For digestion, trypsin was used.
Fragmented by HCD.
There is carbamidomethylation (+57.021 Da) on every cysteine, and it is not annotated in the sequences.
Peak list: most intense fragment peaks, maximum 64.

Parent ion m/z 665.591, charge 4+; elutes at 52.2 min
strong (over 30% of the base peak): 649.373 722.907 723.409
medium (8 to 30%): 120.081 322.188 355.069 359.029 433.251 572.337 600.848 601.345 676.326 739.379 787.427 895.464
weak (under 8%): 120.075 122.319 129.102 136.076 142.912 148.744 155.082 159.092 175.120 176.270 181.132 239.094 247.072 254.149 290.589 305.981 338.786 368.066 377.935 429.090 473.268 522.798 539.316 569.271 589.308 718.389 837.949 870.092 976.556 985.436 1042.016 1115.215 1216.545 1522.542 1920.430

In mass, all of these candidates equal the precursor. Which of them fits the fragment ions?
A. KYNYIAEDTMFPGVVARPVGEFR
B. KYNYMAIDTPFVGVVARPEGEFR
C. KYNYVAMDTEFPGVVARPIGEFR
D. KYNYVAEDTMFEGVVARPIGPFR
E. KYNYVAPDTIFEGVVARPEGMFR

C, sequence KYNYVAMDTEFPGVVARPIGEFR. How many b and y ions match? 3 for A, 3 for B, 16 for C, 7 for D and 4 for E.

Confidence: 99%
Marked peaks: imm(F) (120.081), imm(Y) (136.076), internal PG (155.082), y1 (175.120), internal PGV (254.149), y2 (322.188), y12^3 (433.251), y8^2 (473.268), y9^2 (522.798), b4 (569.271), y10^2 (572.337), y11^2 (600.848), y11^2 iso1 (601.345), y12^2 (649.373), y6 (718.389), y13^2 (722.907), y13^2 iso1 (723.409), b6 (739.379), y14^2 (787.427), y15^2 (837.949), y16^2 (895.464), b8 (985.436)